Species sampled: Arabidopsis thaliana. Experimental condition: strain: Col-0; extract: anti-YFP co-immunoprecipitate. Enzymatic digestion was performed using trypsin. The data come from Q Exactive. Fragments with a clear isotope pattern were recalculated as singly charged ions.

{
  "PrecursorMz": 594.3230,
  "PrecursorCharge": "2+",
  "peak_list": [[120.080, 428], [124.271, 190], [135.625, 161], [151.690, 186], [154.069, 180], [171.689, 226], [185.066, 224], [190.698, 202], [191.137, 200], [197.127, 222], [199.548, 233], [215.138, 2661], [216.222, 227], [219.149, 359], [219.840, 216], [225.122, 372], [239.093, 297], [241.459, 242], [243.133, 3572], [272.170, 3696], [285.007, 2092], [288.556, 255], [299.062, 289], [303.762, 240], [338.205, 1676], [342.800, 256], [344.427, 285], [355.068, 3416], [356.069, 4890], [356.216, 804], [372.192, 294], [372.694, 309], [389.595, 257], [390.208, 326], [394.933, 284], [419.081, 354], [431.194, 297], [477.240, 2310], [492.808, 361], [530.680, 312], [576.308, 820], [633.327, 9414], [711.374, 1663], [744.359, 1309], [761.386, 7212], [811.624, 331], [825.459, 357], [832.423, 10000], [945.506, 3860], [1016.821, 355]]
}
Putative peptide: ELLAQGVSQSR - 99%
Modifications: none
Chemical formula: C49H86N16O18
Calculated monoisotopic mass: 1186.6306 Da
Intensity explained: 65%
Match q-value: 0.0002
Stretches of unproven order: E1-L2, Q9-R11
Annotated peaks:
mz,ion
390.208,y3
477.240,y4
576.308,y5
633.327,y6
761.386,y7
832.423,y8
945.506,y9
243.133,b2
356.216,b3
744.359,y7-NH3
225.122,b2-H2O
338.205,b3-H2O
215.138,a2